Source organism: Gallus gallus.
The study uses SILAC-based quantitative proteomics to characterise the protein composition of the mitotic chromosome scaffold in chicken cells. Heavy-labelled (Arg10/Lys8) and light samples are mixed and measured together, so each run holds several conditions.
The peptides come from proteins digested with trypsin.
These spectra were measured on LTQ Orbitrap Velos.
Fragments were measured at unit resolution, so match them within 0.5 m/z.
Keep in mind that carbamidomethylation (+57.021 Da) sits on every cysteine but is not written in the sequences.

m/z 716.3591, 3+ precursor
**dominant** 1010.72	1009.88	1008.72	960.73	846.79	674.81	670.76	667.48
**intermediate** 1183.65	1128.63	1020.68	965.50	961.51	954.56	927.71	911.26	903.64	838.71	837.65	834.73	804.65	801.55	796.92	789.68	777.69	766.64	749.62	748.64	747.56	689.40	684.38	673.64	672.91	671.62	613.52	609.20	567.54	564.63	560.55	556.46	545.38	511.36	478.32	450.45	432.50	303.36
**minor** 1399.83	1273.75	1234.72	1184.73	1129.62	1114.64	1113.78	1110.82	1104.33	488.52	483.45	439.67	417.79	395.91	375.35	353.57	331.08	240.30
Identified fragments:
ion	m/z
y2	303.36
y3	432.50
b8^2	488.52
y12^3	511.36
y4	545.38
y12^2	766.64
y6	801.55
y13-H2O^2	837.65
y13^2	846.79
y14^2	911.26
y15^2	960.73
b9	1104.33
y10	1273.75
Best candidate: KVVECEETEELQKLEQR (high, 99%)
PTMs: only the fixed ones
Calculated monoisotopic mass: 2146.0576 Da
Explained intensity: 24%
Bonds covered: 11 of 16
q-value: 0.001
Observed mass: 2146.055 Da